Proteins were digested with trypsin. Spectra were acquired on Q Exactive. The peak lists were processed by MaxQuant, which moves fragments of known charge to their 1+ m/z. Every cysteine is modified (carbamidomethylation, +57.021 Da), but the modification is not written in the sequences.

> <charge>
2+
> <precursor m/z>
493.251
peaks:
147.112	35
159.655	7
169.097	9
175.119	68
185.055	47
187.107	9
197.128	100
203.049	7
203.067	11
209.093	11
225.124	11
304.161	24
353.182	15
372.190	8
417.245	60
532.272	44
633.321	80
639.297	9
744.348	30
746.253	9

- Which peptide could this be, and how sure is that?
  - (pyro)-QIQTDLER (99%)

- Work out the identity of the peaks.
  175.12: y1
197.13: a2
225.12: b2
304.16: y2
353.18: b3
372.19: y6-H2O²⁺
417.25: y3
532.27: y4
633.32: y5
744.35: y6-NH3

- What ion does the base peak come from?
  mz=197.128; ion=a2; description=the first 2 residues (QI), charge 1+, minus CO

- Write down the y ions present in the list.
  y1, y2, y3, y4 and y5.

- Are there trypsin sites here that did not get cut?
  The peptide contains none.